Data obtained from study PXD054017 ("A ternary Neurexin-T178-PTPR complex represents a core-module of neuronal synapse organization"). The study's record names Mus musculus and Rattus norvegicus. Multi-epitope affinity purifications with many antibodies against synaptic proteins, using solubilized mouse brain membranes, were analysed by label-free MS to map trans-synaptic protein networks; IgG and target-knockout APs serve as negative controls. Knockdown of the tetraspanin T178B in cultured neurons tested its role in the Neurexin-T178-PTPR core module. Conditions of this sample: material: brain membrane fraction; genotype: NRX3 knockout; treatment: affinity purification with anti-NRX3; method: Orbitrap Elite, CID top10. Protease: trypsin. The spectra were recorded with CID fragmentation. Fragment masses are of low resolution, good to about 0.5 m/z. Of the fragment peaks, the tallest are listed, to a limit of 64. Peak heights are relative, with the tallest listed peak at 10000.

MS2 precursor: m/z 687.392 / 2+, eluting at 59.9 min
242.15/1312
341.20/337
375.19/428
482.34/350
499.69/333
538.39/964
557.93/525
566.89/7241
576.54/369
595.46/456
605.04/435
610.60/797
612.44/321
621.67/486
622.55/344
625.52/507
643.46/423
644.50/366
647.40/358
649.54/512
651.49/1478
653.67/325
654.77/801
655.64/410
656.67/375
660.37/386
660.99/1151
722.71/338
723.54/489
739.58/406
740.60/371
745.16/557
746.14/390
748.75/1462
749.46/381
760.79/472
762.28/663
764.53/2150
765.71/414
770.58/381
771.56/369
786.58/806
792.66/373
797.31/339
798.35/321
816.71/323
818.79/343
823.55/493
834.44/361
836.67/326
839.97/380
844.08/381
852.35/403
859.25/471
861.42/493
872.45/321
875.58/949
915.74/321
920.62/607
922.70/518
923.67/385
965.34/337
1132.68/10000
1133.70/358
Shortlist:
- LQPDGVILYSIR	0.99
Modifications: none; Molecular formula: C63H104N16O18; Calculated mass: 1372.7715 Da; Intensity explained: 50%; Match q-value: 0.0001; Neutral mass: 1372.769 Da; Stretches of unproven order: L1-Q2, P3-D4, G5-V6, Y9-R12
Annotation: 1132.68: y(10); 566.89: y(10)(2+); 764.53: y(6); 651.49: y(5); 242.15: b(2); 538.39: y(4); 920.62: y(8); 723.54: b(7); 765.71: y(6)+i; 1133.70: y(10)+i; 836.67: b(8)